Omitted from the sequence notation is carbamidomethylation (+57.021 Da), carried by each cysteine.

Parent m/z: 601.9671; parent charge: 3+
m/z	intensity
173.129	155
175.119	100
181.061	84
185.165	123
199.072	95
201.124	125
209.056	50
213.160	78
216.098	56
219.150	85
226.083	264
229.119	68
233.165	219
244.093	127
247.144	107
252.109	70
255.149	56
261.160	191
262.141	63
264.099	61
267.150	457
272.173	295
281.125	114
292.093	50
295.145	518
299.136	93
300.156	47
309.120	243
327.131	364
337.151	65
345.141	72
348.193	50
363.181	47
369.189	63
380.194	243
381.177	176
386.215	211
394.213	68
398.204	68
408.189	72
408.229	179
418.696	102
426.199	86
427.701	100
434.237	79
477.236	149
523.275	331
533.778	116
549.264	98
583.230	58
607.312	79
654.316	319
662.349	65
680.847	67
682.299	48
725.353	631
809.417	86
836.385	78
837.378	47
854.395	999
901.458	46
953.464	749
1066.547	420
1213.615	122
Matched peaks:
ion	m/z
y1 +R	175.12
y2 +P	272.17
y3 +N	386.22
y4 +H	523.28
y4++	262.14
y5 +M	654.32
y6 +A	725.35
y6++	363.18
y7 +E	854.40
y7++	427.70
y8 +V	953.46
y8++	477.24
y9 +L	1066.55
y9++	533.78
y10 +F	1213.62
y10++	607.31
y11++ +F	680.85
b2 +EN	244.09
b3 +T	345.14
y2-NH3	255.15
y3-NH3	369.19
y7-H2O	836.39
y7-H2O++	418.70
b2-H2O	226.08
b3-H2O	327.13
b4-H2O	426.20
a2	216.10
int TV-CO	173.13
int LV-CO	185.17
int TV	201.12
int LV	213.16
int VF-CO	219.15
int VE	229.12
int FL-CO	233.17
int VF	247.14
int HN	252.11
int FL	261.16
int FF-CO	267.15
int FF	295.15
int VEA	300.16
int TVF	348.19
int VFF	394.21
int FFL	408.23
Call: ENTVFFLVEAMHNPR [99%]
Modifications: none
Elemental formula: C81H122N22O23S
Error: +1.2 ppm
Cleavages seen: 13 of 14
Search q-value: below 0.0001
Source protein: Tex-like protein N-terminal domain protein (HMPREF0397_1448, D5RE13)
Protein positions: 343-357
Taxon: Fusobacterium nucleatum

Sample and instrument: The sample derives from Fusobacterium nucleatum subsp. nucleatum ATCC 23726. Conditions of this sample: strain: ATCC 23726; material: cells; genome: NZ_CP028109.1. Digested with trypsin. Fragmentation by HCD; spectra measured on Orbitrap Fusion.